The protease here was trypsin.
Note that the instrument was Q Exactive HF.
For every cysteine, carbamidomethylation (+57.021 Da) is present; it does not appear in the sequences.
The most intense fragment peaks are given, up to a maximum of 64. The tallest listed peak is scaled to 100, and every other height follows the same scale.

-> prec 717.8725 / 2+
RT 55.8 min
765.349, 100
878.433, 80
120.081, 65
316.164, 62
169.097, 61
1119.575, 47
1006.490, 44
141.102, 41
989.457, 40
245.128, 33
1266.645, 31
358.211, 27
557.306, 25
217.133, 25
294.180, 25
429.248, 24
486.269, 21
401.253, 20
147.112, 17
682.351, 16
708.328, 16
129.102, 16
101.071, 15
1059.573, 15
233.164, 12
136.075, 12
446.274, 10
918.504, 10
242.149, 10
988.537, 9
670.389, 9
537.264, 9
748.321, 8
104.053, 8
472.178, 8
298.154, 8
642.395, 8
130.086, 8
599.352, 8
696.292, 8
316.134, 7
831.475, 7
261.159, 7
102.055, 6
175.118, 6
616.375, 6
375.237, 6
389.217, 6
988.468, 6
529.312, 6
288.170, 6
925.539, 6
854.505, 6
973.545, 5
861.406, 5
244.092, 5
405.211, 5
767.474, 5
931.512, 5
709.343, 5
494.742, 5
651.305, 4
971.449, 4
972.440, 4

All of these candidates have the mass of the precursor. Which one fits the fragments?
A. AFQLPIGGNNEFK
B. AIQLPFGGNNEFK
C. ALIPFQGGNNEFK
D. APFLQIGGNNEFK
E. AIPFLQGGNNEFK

Candidate D.

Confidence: firm, 99%
Assignments: 101.07 -> imm(Q); 102.06 -> imm(E); 120.08 -> imm(F); 129.10 -> y1-H2O; 130.09 -> y1-NH3; 141.10 -> a2; 147.11 -> y1; 169.10 -> b2; 217.13 -> int(PF-CO); 233.16 -> int(FL-CO); 242.15 -> int(LQ); 244.09 -> int(NE); 245.13 -> int(PF); 261.16 -> int(FL); 288.17 -> a3; 294.18 -> y2; 298.15 -> b3-H2O; 316.16 -> b3; 358.21 -> int(PFL); 389.22 -> int(FLQ); 401.25 -> a4; 405.21 -> y3-H2O; 429.25 -> b4; 486.27 -> int(PFLQ); 494.74 -> y9-H2O 2+; 529.31 -> a5; 537.26 -> y4; 557.31 -> b5; 599.35 -> int(PFLQI); 642.40 -> a6; 651.31 -> y5; 670.39 -> b6; 682.35 -> y12 2+; 708.33 -> y6; 748.32 -> y7-NH3; 765.35 -> y7; 861.41 -> y8-NH3; 878.43 -> y8; 989.46 -> y9-NH3; 1006.49 -> y9; 1119.58 -> y10; 1266.65 -> y11